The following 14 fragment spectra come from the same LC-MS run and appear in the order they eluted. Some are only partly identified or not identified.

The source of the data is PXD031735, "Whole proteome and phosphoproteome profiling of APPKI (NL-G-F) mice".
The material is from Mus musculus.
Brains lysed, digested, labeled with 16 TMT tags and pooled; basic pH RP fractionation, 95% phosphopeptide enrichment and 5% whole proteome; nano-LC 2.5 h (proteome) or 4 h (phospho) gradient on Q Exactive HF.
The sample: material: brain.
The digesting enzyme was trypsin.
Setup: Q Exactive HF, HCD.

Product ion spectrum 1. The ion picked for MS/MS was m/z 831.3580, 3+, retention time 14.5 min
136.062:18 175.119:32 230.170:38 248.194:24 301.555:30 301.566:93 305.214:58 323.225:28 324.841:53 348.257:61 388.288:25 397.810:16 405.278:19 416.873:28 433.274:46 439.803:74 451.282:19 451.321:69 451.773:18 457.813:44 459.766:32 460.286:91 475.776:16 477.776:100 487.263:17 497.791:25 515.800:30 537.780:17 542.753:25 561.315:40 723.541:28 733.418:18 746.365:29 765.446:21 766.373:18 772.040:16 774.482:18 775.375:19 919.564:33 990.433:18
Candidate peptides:
* [+304.2071]-QES[+79.9663]DEDS[+79.9663]DSDQPSRK[+304.2071] isolated at M+1, probability 0.85
Monoisotopic mass: 2490.0446 Da; Explained intensity: 34%; Protein: RNA polymerase-associated protein CTR9 homolog (Ctr9, Q62018); Protein positions: 1077-1091; Residues whose order the peaks leave open: E2-D8, S9-D10, Q11-R14
Assigned peaks:
136.062 18 unknown
175.119 32 unknown
230.170 38 unknown
248.194 24 unknown
301.555 30 unknown
301.566 93 unknown
305.214 58 tag ion
323.225 28 unknown
324.841 53 unknown
348.257 61 unknown
388.288 25 unknown
397.810 16 unknown
405.278 19 a1+
416.873 28 unknown
433.274 46 b1+
439.803 74 unknown
451.282 19 y5-H2O++
451.321 69 y1+
451.773 18 y5-NH3++
457.813 44 unknown
459.766 32 unknown
460.286 91 y5++
475.776 16 unknown
477.776 100 unknown
487.263 17 unknown
497.791 25 unknown
515.800 30 unknown
537.780 17 unknown
542.753 25 unknown
561.315 40 y7++
723.541 28 unknown
733.418 18 unknown
746.365 29 b4-H3PO4+
765.446 21 unknown
766.373 18 unknown
772.040 16 unknown
774.482 18 y4-NH3+
775.375 19 y11-H3PO4++
919.564 33 y5+
990.433 18 b6-H3PO4+

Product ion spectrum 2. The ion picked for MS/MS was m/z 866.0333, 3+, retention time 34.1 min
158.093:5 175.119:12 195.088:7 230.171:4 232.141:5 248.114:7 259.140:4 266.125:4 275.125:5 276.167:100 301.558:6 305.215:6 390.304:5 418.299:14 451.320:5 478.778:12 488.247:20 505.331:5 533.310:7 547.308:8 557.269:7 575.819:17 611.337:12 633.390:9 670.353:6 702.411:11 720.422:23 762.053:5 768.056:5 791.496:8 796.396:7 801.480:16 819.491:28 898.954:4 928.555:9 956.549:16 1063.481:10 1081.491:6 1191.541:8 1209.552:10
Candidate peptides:
* [+304.2071]-LSQSVHHGASS[+79.9663]EGS[+79.9663]LS[+79.9663]PDTR, probability 0.50
* [+304.2071]-LSQSVHHGAS[+79.9663]SEGS[+79.9663]LS[+79.9663]PDTR, probability 0.30
* [+304.2071]-LSQSVHHGAS[+79.9663]S[+79.9663]EGSLS[+79.9663]PDTR, probability 0.15
Same sequence; the site is what is uncertain.
Protein: Actin-binding protein WASF3 (Wasf3, Q8VHI6); Protein positions: 220-239
Assigned peaks under the best match:
158.093 5 y1-NH3+
175.119 12 y1+
195.088 7 int HG
230.171 4 unknown
232.141 5 unknown
248.114 7 unknown
259.140 4 y2-NH3+
266.125 4 int HGA
275.125 5 int HH
276.167 100 y2+
301.558 6 unknown
305.215 6 tag ion
390.304 5 a1+
418.299 14 b1+
451.320 5 unknown
478.778 12 b6++
488.247 20 y4+
505.331 5 b2+
533.310 7 unknown
547.308 8 b7++
557.269 7 y5-H3PO4+
575.819 17 b8++
611.337 12 b9++
633.390 9 b3+
670.353 6 y6-H3PO4+
702.411 11 b4-H2O+
720.422 23 b4+
762.053 5 unknown
768.056 5 unknown
791.496 8 a5+
796.396 7 unknown
801.480 16 b5-H2O+
819.491 28 b5+
898.954 4 unknown
928.555 9 a6+
956.549 16 b6+
1063.481 10 unknown
1081.491 6 unknown
1191.541 8 unknown
1209.552 10 unknown

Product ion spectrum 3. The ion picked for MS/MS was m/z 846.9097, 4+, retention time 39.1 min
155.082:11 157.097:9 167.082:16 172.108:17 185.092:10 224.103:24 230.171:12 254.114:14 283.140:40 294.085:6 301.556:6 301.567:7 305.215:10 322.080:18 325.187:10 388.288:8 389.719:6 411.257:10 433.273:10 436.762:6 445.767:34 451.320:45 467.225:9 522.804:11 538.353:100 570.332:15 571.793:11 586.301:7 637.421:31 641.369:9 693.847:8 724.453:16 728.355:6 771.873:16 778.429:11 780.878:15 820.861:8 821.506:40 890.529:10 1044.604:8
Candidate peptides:
* [+304.2071]-GAHAHSGPTSAGSSSVPS[+79.9663]PGQPGS[+79.9663]PSVSK[+304.2071] isolated at M+1, probability 0.35
* [+304.2071]-GAHAHS[+79.9663]GPTSAGSSSVPSPGQPGS[+79.9663]PSVSK[+304.2071] isolated at M+1, probability 0.10
* [+304.2071]-GAHAHSGPTSAGSSS[+79.9663]VPSPGQPGS[+79.9663]PSVSK[+304.2071] isolated at M+1, probability 0.10
* [+304.2071]-GAHAHSGPTS[+79.9663]AGSSSVPSPGQPGS[+79.9663]PSVSK[+304.2071] isolated at M+1, probability 0.10
Same sequence; the site is what is uncertain.
Assigned peaks under the best match:
155.082 11 int GP
157.097 9 int PS-CO
167.082 16 int PS-H2O
172.108 17 unknown
185.092 10 int PS
224.103 24 unknown
230.171 12 unknown
254.114 14 unknown
283.140 40 int PGQ
294.085 6 unknown
301.556 6 unknown
301.567 7 unknown
305.215 10 tag ion
322.080 18 int S[+79.9663]PG
325.187 10 unknown
388.288 8 unknown
389.719 6 b5++
411.257 10 y5++
433.273 10 b2+
436.762 6 unknown
445.767 34 y6-H3PO4++
451.320 45 y1+
467.225 9 unknown
522.804 11 y8-H3PO4++
538.353 100 y2+
570.332 15 b3+
571.793 11 y8++
586.301 7 unknown
637.421 31 y3+
641.369 9 b4+
693.847 8 unknown
724.453 16 y4+
728.355 6 unknown
771.873 16 unknown
778.429 11 b5+
780.878 15 unknown
820.861 8 unknown
821.506 40 y5+
890.529 10 y6-H3PO4+
1044.604 8 y8-H3PO4+

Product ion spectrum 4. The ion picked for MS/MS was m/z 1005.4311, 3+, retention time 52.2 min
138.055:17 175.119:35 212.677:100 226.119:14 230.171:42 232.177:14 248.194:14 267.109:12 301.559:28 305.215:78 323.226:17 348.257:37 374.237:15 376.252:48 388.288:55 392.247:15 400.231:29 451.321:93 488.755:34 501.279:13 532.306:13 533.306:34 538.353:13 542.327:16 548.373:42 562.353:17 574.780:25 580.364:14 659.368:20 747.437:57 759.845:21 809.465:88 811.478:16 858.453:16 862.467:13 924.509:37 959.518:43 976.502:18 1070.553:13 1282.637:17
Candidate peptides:
* [+304.2071]-RDGVEDGDSQGDGS[+79.9663]S[+79.9663]QPDTISIASR isolated at M+1, probability 0.35
* [+304.2071]-RDGVEDGDS[+79.9663]QGDGSS[+79.9663]QPDTISIASR isolated at M+1, probability 0.35
* [+304.2071]-RDGVEDGDS[+79.9663]QGDGS[+79.9663]SQPDTISIASR isolated at M+1, probability 0.20
Same sequence; the site is what is uncertain.
Protein: Kalirin (Kalrn, A2CG49); Protein positions: 1582-1606
Assigned peaks under the best match:
138.055 17 unknown
175.119 35 y1+
212.677 100 unknown
226.119 14 unknown
230.171 42 unknown
232.177 14 unknown
248.194 14 unknown
267.109 12 unknown
301.559 28 unknown
305.215 78 tag ion
323.226 17 unknown
348.257 37 unknown
374.237 15 unknown
376.252 48 unknown
388.288 55 unknown
392.247 15 unknown
400.231 29 unknown
451.321 93 unknown
488.755 34 b6++
501.279 13 unknown
532.306 13 unknown
533.306 34 y5+
538.353 13 unknown
542.327 16 unknown
548.373 42 unknown
562.353 17 unknown
574.780 25 b8++
580.364 14 unknown
659.368 20 unknown
747.437 57 y7+
759.845 21 unknown
809.465 88 unknown
811.478 16 unknown
858.453 16 unknown
862.467 13 y8+
924.509 37 unknown
959.518 43 y9+
976.502 18 b6+
1070.553 13 y10-NH3+
1282.637 17 unknown

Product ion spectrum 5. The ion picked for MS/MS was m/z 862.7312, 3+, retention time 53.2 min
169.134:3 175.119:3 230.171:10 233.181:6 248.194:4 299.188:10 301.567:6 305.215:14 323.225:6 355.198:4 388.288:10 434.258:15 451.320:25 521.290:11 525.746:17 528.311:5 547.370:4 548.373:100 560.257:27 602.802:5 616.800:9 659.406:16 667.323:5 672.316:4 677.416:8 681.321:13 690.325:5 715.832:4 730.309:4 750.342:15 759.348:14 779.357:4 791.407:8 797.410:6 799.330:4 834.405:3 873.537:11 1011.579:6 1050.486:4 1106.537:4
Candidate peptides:
* [+304.2071]-ESPC[+57.0215]RDSLES[+79.9663]S[+79.9663]PVEPK[+304.2071] isolated at M+1, probability 0.35
* [+304.2071]-ESPC[+57.0215]RDS[+79.9663]LESS[+79.9663]PVEPK[+304.2071] isolated at M+1, probability 0.25
* [+304.2071]-ESPC[+57.0215]RDS[+79.9663]LES[+79.9663]SPVEPK[+304.2071] isolated at M+1, probability 0.05
Same sequence; the site is what is uncertain.
Assigned peaks under the best match:
169.134 3 unknown
175.119 3 unknown
230.171 10 unknown
233.181 6 unknown
248.194 4 unknown
299.188 10 unknown
301.567 6 unknown
305.215 14 tag ion
323.225 6 unknown
355.198 4 unknown
388.288 10 unknown
434.258 15 b1+
451.320 25 y1+
521.290 11 b2+
525.746 17 unknown
528.311 5 unknown
547.370 4 unknown
548.373 100 y2+
560.257 27 b7-NH3++
602.802 5 unknown
616.800 9 b8-NH3++
659.406 16 y3-H2O+
667.323 5 unknown
672.316 4 unknown
677.416 8 y3+
681.321 13 b9-NH3++
690.325 5 unknown
715.832 4 unknown
730.309 4 unknown
750.342 15 unknown
759.348 14 unknown
779.357 4 unknown
791.407 8 unknown
797.410 6 unknown
799.330 4 unknown
834.405 3 unknown
873.537 11 y5+
1011.579 6 unknown
1050.486 4 unknown
1106.537 4 unknown

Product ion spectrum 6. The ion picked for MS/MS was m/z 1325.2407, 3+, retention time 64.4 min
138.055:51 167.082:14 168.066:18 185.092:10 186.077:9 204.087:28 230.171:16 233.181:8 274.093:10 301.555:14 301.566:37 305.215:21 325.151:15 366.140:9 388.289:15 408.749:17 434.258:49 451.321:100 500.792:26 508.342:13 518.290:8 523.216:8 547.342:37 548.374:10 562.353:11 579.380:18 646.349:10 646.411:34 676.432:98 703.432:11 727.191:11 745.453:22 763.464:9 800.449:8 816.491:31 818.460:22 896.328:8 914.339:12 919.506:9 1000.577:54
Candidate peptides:
* [+304.2071]-ELVGDTGS[+79.9663]QEGDNEQPSGSETEEDPSAS[+79.9663]PQK[+304.2071] isolated at M+1, probability 0.50
* [+304.2071]-ELVGDTGSQEGDNEQPS[+79.9663]GSETEEDPSAS[+79.9663]PQK[+304.2071] isolated at M+1, probability 0.10
* [+304.2071]-ELVGDTGSQEGDNEQPSGS[+79.9663]ETEEDPSAS[+79.9663]PQK[+304.2071] isolated at M+1, probability 0.10
* [+304.2071]-ELVGDTGSQEGDNEQPSGSET[+79.9663]EEDPSAS[+79.9663]PQK[+304.2071] isolated at M+1, probability 0.05
Same sequence; the site is what is uncertain.
Assigned peaks under the best match:
138.055 51 unknown
167.082 14 int PS-H2O
168.066 18 unknown
185.092 10 int PS
186.077 9 unknown
204.087 28 unknown
230.171 16 unknown
233.181 8 unknown
274.093 10 unknown
301.555 14 unknown
301.566 37 unknown
305.215 21 tag ion
325.151 15 unknown
366.140 9 unknown
388.289 15 unknown
408.749 17 y5-H3PO4++
434.258 49 b1+
451.321 100 y1+
500.792 26 y7-H3PO4++
508.342 13 unknown
518.290 8 unknown
523.216 8 unknown
547.342 37 b2+
548.374 10 unknown
562.353 11 y2-NH3+
579.380 18 y2+
646.349 10 unknown
646.411 34 b3+
676.432 98 y3+
703.432 11 b4+
727.191 11 unknown
745.453 22 y4-H3PO4+
763.464 9 unknown
800.449 8 b5-H2O+
816.491 31 y5-H3PO4+
818.460 22 b5+
896.328 8 unknown
914.339 12 unknown
919.506 9 b6+
1000.577 54 y7-H3PO4+

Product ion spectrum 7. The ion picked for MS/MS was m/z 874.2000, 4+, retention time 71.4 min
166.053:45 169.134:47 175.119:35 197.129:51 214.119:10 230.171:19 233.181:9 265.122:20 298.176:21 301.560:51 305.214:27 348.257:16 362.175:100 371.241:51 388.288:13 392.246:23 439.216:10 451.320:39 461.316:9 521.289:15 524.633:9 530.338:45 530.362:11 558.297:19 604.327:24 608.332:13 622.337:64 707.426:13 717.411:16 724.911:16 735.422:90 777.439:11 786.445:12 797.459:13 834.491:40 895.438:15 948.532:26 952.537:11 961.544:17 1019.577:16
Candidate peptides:
* [+304.2071]-SETLVNAQQTPLGT[+79.9663]PK[+304.2071]ENRTST[+79.9663]PVR isolated at M+1, probability 0.20
* [+304.2071]-SETLVNAQQT[+79.9663]PLGTPK[+304.2071]ENRTST[+79.9663]PVR isolated at M+1, probability 0.20
* [+304.2071]-SETLVNAQQT[+79.9663]PLGT[+79.9663]PK[+304.2071]ENRTSTPVR isolated at M+1, probability 0.20
* [+304.2071]-SETLVNAQQTPLGTPK[+304.2071]ENRTS[+79.9663]T[+79.9663]PVR isolated at M+1, probability 0.05
Same sequence; the site is what is uncertain.
Assigned peaks under the best match:
166.053 45 unknown
169.134 47 unknown
175.119 35 y1+
197.129 51 unknown
214.119 10 unknown
230.171 19 unknown
233.181 9 unknown
265.122 20 unknown
298.176 21 unknown
301.560 51 unknown
305.214 27 tag ion
348.257 16 unknown
362.175 100 unknown
371.241 51 y3+
388.288 13 unknown
392.246 23 b1+
439.216 10 unknown
451.320 39 unknown
461.316 9 unknown
521.289 15 b2+
524.633 9 unknown
530.338 45 unknown
530.362 11 unknown
558.297 19 unknown
604.327 24 b3-H2O+
608.332 13 unknown
622.337 64 b3+
707.426 13 a4+
717.411 16 b4-H2O+
724.911 16 unknown
735.422 90 b4+
777.439 11 unknown
786.445 12 unknown
797.459 13 unknown
834.491 40 b5+
895.438 15 unknown
948.532 26 b6+
952.537 11 unknown
961.544 17 unknown
1019.577 16 b7+

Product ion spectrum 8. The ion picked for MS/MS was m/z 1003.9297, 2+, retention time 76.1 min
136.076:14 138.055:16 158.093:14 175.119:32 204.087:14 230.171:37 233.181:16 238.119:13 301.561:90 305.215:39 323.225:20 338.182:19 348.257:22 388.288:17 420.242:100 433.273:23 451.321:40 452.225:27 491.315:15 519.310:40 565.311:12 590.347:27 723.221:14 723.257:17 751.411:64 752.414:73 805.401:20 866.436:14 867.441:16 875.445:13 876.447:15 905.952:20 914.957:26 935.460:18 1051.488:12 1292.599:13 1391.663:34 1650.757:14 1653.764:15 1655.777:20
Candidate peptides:
* [+304.2071]-DVAS[+79.9663]TDS[+79.9663]DSVLNYR isolated at M+1, probability 0.65
* [+304.2071]-DVAST[+79.9663]DS[+79.9663]DSVLNYR isolated at M+1, probability 0.35
Same sequence; the site is what is uncertain.
Protein: Bridge-like lipid transfer protein family member 3B (Bltp3b, A2RSJ4); Protein positions: 1000-1013
Assigned peaks under the best match:
136.076 14 Y immonium
138.055 16 unknown
158.093 14 y1-NH3+
175.119 32 y1+
204.087 14 unknown
230.171 37 unknown
233.181 16 unknown
238.119 13 unknown
301.561 90 unknown
305.215 39 tag ion
323.225 20 unknown
338.182 19 y2+
348.257 22 unknown
388.288 17 unknown
420.242 100 b1+
433.273 23 unknown
451.321 40 unknown
452.225 27 y3+
491.315 15 a2+
519.310 40 b2+
565.311 12 y4+
590.347 27 b3+
723.221 14 unknown
723.257 17 unknown
751.411 64 y6+
752.414 73 y6+ M+1
805.401 20 unknown
866.436 14 y7+
867.441 16 y7+ M+1
875.445 13 b6-H3PO4+
876.447 15 b6-H3PO4+ M+1
905.952 20 unknown
914.957 26 unknown
935.460 18 y8-H3PO4+
1051.488 12 unknown
1292.599 13 unknown
1391.663 34 unknown
1650.757 14 unknown
1653.764 15 unknown
1655.777 20 unknown

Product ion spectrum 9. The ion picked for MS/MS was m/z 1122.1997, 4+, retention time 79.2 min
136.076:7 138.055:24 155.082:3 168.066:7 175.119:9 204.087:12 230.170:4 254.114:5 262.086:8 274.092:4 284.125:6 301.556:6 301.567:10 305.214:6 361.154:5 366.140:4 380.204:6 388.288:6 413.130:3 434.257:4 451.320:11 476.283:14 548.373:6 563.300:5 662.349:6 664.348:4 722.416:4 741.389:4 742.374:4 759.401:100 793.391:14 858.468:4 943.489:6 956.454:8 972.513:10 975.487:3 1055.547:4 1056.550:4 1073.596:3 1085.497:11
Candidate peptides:
* [+304.2071]-EETEYEYS[+79.9663]GSEEEDDSHGEEGEPSS[+79.9663]IM[+15.9949]NVPGESTLR isolated at M+1, probability 0.10
* [+304.2071]-EETEYEYSGSEEEDDSHGEEGEPS[+79.9663]S[+79.9663]IM[+15.9949]NVPGESTLR isolated at M+1, probability 0.10
* [+304.2071]-EETEYEYS[+79.9663]GSEEEDDSHGEEGEPS[+79.9663]SIM[+15.9949]NVPGESTLR isolated at M+1, probability 0.05
* [+304.2071]-EETEYEYSGS[+79.9663]EEEDDSHGEEGEPSS[+79.9663]IM[+15.9949]NVPGESTLR isolated at M+1, probability 0.05
Same sequence; the site is what is uncertain.
Assigned peaks under the best match:
136.076 7 Y immonium
138.055 24 unknown
155.082 3 int PG
168.066 7 unknown
175.119 9 y1+
204.087 12 unknown
230.170 4 unknown
254.114 5 unknown
262.086 8 int M[+15.9949]N
274.092 4 unknown
284.125 6 int GEP
301.556 6 unknown
301.567 10 unknown
305.214 6 tag ion
361.154 5 int M[+15.9949]NV
366.140 4 unknown
380.204 6 y7++
388.288 6 unknown
413.130 3 unknown
434.257 4 b1+
451.320 11 unknown
476.283 14 y4+
548.373 6 unknown
563.300 5 b2+
662.349 6 y6+
664.348 4 b3+
722.416 4 unknown
741.389 4 y7-H2O+
742.374 4 y7-NH3+
759.401 100 y7+
793.391 14 b4+
858.468 4 y8+
943.489 6 unknown
956.454 8 b5+
972.513 10 y9+
975.487 3 unknown
1055.547 4 y10-CH4SO+
1056.550 4 y10-CH4SO+ M+1
1073.596 3 unknown
1085.497 11 b6+

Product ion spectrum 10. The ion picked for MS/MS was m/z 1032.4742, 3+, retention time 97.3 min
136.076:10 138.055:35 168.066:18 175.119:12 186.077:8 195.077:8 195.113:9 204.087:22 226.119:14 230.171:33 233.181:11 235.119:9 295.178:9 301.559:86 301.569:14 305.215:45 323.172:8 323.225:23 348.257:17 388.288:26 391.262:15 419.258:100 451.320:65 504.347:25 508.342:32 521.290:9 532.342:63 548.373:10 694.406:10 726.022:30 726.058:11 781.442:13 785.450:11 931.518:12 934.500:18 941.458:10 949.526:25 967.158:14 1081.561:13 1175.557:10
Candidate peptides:
* [+304.2071]-NLPSSMFVS[+79.9663]SDDASRS[+79.9663]PASGEGK[+304.2071] isolated at M+1, probability 0.30
* [+304.2071]-NLPSSMFVSS[+79.9663]DDASRS[+79.9663]PASGEGK[+304.2071] isolated at M+1, probability 0.25
* [+304.2071]-NLPSSMFVSSDDAS[+79.9663]RS[+79.9663]PASGEGK[+304.2071] isolated at M+1, probability 0.20
Same sequence; the site is what is uncertain.
Assigned peaks under the best match:
136.076 10 unknown
138.055 35 unknown
168.066 18 unknown
175.119 12 unknown
186.077 8 unknown
195.077 8 unknown
195.113 9 unknown
204.087 22 unknown
226.119 14 unknown
230.171 33 unknown
233.181 11 unknown
235.119 9 unknown
295.178 9 unknown
301.559 86 unknown
301.569 14 unknown
305.215 45 tag ion
323.172 8 unknown
323.225 23 unknown
348.257 17 unknown
388.288 26 unknown
391.262 15 a1+
419.258 100 b1+
451.320 65 y1+
504.347 25 a2+
508.342 32 y2+
521.290 9 unknown
532.342 63 b2+
548.373 10 unknown
694.406 10 y4+
726.022 30 unknown
726.058 11 unknown
781.442 13 y5+
785.450 11 b5-H2O+
931.518 12 y7-H2O+
934.500 18 b6+
941.458 10 unknown
949.526 25 y7+
967.158 14 unknown
1081.561 13 b7+
1175.557 10 unknown

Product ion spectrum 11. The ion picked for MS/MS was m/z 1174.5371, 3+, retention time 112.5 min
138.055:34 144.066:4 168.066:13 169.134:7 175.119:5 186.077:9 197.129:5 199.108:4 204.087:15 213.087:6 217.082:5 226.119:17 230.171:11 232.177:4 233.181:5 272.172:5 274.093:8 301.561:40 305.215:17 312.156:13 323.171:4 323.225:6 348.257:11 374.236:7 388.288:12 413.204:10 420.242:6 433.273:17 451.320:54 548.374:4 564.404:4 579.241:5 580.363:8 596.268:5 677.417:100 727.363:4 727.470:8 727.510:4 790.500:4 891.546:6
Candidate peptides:
* [+304.2071]-QSS[+79.9663]M[+15.9949]DS[+79.9663]EGNFNPQPVDTSNITIPEK[+304.2071] isolated at M+2, probability 0.15
* [+304.2071]-QS[+79.9663]SM[+15.9949]DS[+79.9663]EGNFNPQPVDTSNITIPEK[+304.2071] isolated at M+2, probability 0.15
* [+304.2071]-QS[+79.9663]S[+79.9663]M[+15.9949]DSEGNFNPQPVDTSNITIPEK[+304.2071] isolated at M+2, probability 0.10
* [+304.2071]-QSSM[+15.9949]DS[+79.9663]EGNFNPQPVDTS[+79.9663]NITIPEK[+304.2071] isolated at M+2, probability 0.10
Same sequence; the site is what is uncertain.
Assigned peaks under the best match:
138.055 34 unknown
144.066 4 unknown
168.066 13 unknown
169.134 7 unknown
175.119 5 unknown
186.077 9 unknown
197.129 5 unknown
199.108 4 unknown
204.087 15 unknown
213.087 6 unknown
217.082 5 unknown
226.119 17 unknown
230.171 11 unknown
232.177 4 unknown
233.181 5 unknown
272.172 5 unknown
274.093 8 unknown
301.561 40 unknown
305.215 17 tag ion
312.156 13 int PVD
323.171 4 int PQP
323.225 6 unknown
348.257 11 unknown
374.236 7 unknown
388.288 12 unknown
413.204 10 int PVDT
420.242 6 unknown
433.273 17 b1+
451.320 54 y1+
548.374 4 unknown
564.404 4 unknown
579.241 5 unknown
580.363 8 y2+
596.268 5 unknown
677.417 100 y3+
727.363 4 unknown
727.470 8 unknown
727.510 4 unknown
790.500 4 y4+
891.546 6 y5+

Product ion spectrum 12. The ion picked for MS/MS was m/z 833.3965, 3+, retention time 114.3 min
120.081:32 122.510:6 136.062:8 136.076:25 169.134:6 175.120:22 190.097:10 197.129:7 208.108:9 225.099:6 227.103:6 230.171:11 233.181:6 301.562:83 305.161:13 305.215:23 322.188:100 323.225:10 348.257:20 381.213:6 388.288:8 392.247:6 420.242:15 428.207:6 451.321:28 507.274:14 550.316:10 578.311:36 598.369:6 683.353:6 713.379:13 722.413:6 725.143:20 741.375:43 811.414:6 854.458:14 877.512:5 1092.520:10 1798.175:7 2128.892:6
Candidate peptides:
* [+304.2071]-DSAYISSS[+79.9663]PLGSHQVFDFR isolated at M+1, probability 0.55
* [+304.2071]-DSAYISS[+79.9663]SPLGSHQVFDFR isolated at M+1, probability 0.25
* [+304.2071]-DSAYIS[+79.9663]SSPLGSHQVFDFR isolated at M+1, probability 0.15
Same sequence; the site is what is uncertain.
Protein: Protein TANC2 (Tanc2, A2A690); Protein positions: 1455-1473
Assigned peaks under the best match:
120.081 32 F immonium
122.510 6 unknown
136.062 8 unknown
136.076 25 Y immonium
169.134 6 unknown
175.120 22 y1+
190.097 10 unknown
197.129 7 unknown
208.108 9 unknown
225.099 6 int SH
227.103 6 unknown
230.171 11 unknown
233.181 6 unknown
301.562 83 unknown
305.161 13 y2-NH3+
305.215 23 tag ion
322.188 100 y2+
323.225 10 unknown
348.257 20 unknown
381.213 6 unknown
388.288 8 unknown
392.247 6 a1+
420.242 15 b1+
428.207 6 unknown
451.321 28 unknown
507.274 14 b2+
550.316 10 a3+
578.311 36 b3+
598.369 6 unknown
683.353 6 y5+
713.379 13 a4+
722.413 6 unknown
725.143 20 unknown
741.375 43 b4+
811.414 6 y6+
854.458 14 b5+
877.512 5 unknown
1092.520 10 y9+
1798.175 7 unknown
2128.892 6 unknown

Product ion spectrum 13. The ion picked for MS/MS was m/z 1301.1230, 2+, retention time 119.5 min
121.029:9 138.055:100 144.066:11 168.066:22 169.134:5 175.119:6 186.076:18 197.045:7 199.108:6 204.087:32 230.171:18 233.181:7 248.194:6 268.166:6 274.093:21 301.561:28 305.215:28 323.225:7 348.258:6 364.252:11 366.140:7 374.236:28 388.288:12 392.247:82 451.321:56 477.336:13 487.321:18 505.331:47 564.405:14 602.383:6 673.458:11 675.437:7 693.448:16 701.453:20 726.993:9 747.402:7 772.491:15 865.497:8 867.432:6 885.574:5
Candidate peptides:
* [+304.2071]-SLPVALES[+79.9663]DEET[+79.9663]GDELK[+304.2071] isolated at M+1, probability 0.99
Monoisotopic mass: 2599.2204 Da; Explained intensity: 49%; Protein: Junctophilin-3 (Jph3, Q9ET77); Protein positions: 699-715; Residues whose order the peaks leave open: E7-T12, G13-D14
Assigned peaks:
121.029 9 unknown
138.055 100 unknown
144.066 11 unknown
168.066 22 unknown
169.134 5 unknown
175.119 6 unknown
186.076 18 unknown
197.045 7 unknown
199.108 6 unknown
204.087 32 unknown
230.171 18 unknown
233.181 7 unknown
248.194 6 unknown
268.166 6 int PVA
274.093 21 unknown
301.561 28 unknown
305.215 28 tag ion
323.225 7 unknown
348.258 6 unknown
364.252 11 a1+
366.140 7 unknown
374.236 28 unknown
388.288 12 unknown
392.247 82 b1+
451.321 56 y1+
477.336 13 a2+
487.321 18 b2-H2O+
505.331 47 b2+
564.405 14 y2+
602.383 6 b3+
673.458 11 a4+
675.437 7 y3-H2O+
693.448 16 y3+
701.453 20 b4+
726.993 9 unknown
747.402 7 unknown
772.491 15 b5+
865.497 8 y5+
867.432 6 unknown
885.574 5 b6+

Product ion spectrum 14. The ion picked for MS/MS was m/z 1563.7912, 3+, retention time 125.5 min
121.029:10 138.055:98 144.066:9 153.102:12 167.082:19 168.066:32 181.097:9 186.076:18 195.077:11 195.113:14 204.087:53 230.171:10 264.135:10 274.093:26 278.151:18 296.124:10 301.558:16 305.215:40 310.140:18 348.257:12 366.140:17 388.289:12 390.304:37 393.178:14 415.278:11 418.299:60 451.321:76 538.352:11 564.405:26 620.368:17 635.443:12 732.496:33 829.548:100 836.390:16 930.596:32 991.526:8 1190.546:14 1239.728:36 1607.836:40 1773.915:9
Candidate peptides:
* [+304.2071]-IPQEPRPSPEGDPS[+79.9663]PPPPPTPMSALVPDT[+79.9663]PPDTPPALK[+304.2071] isolated at M+1, probability 0.55
* [+304.2071]-IPQEPRPSPEGDPSPPPPPT[+79.9663]PMSALVPDT[+79.9663]PPDTPPALK[+304.2071] isolated at M+1, probability 0.15
* [+304.2071]-IPQEPRPSPEGDPS[+79.9663]PPPPPT[+79.9663]PMSALVPDTPPDTPPALK[+304.2071] isolated at M+1, probability 0.05
* [+304.2071]-IPQEPRPSPEGDPSPPPPPTPMS[+79.9663]ALVPDT[+79.9663]PPDTPPALK[+304.2071] isolated at M+1, probability 0.05
Same sequence; the site is what is uncertain.
Protein: MAP7 domain-containing protein 1 (Map7d1, A2AJI0); Protein positions: 21-58
Assigned peaks under the best match:
121.029 10 unknown
138.055 98 unknown
144.066 9 unknown
153.102 12 unknown
167.082 19 unknown
168.066 32 unknown
181.097 9 unknown
186.076 18 unknown
195.077 11 unknown
195.113 14 int PP
204.087 53 unknown
230.171 10 unknown
264.135 10 unknown
274.093 26 unknown
278.151 18 unknown
296.124 10 unknown
301.558 16 unknown
305.215 40 tag ion
310.140 18 int PPD
348.257 12 unknown
366.140 17 unknown
388.289 12 unknown
390.304 37 a1+
393.178 14 unknown
415.278 11 y5++
418.299 60 b1+
451.321 76 y1+
538.352 11 unknown
564.405 26 y2+
620.368 17 y9++
635.443 12 y3+
732.496 33 y4+
829.548 100 y5+
836.390 16 unknown
930.596 32 y6+
991.526 8 unknown
1190.546 14 unknown
1239.728 36 y9+
1607.836 40 b12+
1773.915 9 b14-H3PO4+